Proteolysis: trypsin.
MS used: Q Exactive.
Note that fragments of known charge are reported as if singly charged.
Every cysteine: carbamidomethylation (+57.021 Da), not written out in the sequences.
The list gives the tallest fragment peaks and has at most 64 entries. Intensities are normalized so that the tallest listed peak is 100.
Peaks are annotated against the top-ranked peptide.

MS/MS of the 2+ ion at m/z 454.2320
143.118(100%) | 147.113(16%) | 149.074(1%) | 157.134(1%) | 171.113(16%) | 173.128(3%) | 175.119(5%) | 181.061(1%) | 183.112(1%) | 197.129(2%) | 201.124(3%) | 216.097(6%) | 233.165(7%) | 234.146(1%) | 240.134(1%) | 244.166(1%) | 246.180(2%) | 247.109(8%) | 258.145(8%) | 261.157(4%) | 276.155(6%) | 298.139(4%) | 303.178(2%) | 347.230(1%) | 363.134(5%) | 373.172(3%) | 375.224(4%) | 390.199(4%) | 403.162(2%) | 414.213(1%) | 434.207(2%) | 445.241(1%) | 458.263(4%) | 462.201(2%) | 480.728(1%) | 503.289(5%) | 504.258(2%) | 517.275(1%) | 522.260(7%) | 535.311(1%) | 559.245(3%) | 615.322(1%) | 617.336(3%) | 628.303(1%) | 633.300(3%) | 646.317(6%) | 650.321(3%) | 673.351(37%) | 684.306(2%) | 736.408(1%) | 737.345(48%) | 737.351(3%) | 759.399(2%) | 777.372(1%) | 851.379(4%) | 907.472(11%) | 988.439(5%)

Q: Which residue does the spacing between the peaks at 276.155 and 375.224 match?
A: Spacing 99.069 -> valine (V), residue mass 99.068.

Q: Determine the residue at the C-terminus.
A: Lysine [K].

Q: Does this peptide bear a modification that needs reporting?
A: Yes, the peptide is modified: oxidation on M5.

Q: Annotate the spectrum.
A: 147.113 [y(1) +K] | 276.155 [y(2) +E] | 375.224 [y(3) +V] | 522.260 [y(4) +M[+15.9949]] | 650.321 [y(5) +Q] | 737.351 [y(6) +S] | 171.113 [b(2) +GI] | 258.145 [b(3) +S] | 458.263 [y(4)-CH4SO] | 673.351 [y(6)-CH4SO] | 240.134 [b(3)-H2O] | 143.118 [a(2)] | 173.128 [internal IS-CO] | 183.112 [internal IS-H2O] | 201.124 [internal IS] | 216.097 [internal SQ] | 363.134 [internal SQM[+15.9949]] | 462.201 [internal SQM[+15.9949]V]

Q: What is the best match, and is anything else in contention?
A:
* GISQM[+15.9949]VEK (firm, 99%)